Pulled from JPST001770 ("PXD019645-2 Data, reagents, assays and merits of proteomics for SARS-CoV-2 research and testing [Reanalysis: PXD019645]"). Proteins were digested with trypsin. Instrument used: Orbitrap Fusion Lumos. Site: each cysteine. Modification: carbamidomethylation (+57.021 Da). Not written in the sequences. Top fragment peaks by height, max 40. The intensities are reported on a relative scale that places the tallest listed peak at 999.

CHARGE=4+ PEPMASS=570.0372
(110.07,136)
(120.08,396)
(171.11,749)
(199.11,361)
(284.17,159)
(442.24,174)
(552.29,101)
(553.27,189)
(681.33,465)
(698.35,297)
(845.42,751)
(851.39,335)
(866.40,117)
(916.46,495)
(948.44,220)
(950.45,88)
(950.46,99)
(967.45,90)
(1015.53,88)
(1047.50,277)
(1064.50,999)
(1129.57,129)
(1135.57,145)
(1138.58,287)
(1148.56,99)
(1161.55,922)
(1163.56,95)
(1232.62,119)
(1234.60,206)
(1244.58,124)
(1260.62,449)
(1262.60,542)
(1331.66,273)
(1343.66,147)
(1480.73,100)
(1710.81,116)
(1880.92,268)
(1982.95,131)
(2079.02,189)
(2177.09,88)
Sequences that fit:
1. TPPTAVTEHDVNVAFQQSAHK, 99%
PTMs: none; Elemental formula: C99H153N29O33; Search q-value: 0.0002; Precursor neutral mass: 2276.120 Da; Residues whose order the peaks leave open: T1-P2, P3-T4, A5-V6, T7-E8, D10-V11, S18-A19, H20-K21
Identified fragments:
ion	m/z
y7	845.42
a2	171.11
b12	1262.60
y8	916.46
b13²⁺	681.33
imm. F	120.08
b2	199.11
y6	698.35
y17	1880.92
a12	1234.60
y19	2079.02
y5-NH3	553.27
y4	442.24
y2	284.17
y12	1343.66
imm. H	110.07
y10	1129.57
b12-H2O	1244.58
y15	1710.81
y5-H2O	552.29
y13	1480.73
b11	1148.56
y9	1015.53